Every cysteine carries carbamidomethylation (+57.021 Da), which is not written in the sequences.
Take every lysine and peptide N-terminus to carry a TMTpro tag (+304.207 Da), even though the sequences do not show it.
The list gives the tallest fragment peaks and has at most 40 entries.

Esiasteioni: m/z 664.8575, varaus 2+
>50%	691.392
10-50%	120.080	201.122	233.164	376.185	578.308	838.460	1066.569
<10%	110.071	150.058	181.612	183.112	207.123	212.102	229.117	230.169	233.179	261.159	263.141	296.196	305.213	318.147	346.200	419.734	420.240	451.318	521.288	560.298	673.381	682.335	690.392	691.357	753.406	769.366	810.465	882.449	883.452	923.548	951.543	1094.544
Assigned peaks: 120.080 is imm. F, 150.058 is y1, 201.122 is internal LD-CO, 229.117 is internal LD, 233.164 is internal IF-CO, 261.159 is internal IF, 263.141 is y2, 305.213 is whole tag, 376.185 is internal FLD, 420.240 is b1, 521.288 is b2, 560.298 is b3-H2O, 578.308 is b3, 673.381 is b4-H2O, 691.392 is b4, 810.465 is a5, 838.460 is b5, 923.548 is a6, 951.543 is b6, 1066.569 is b7
Top hit: DTGIFLDLM
Match confidence: 99%
Modified residues: only the fixed ones
Formula: C54[13C]7H98N10[15N]2O18S
Monoisotopic mass: 1327.7018 Da
Error: -1.0 ppm
Share of listed intensity explained: 90%
Bonds covered: 8 of 8
Precursor neutral mass: 1327.700 Da

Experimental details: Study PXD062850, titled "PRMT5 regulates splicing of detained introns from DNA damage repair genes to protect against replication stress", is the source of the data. Biological source: Homo sapiens. The sample: material: Merkel cell carcinoma cells. Digestion was done with trypsin. Run on Orbitrap Eclipse, fragmented with HCD.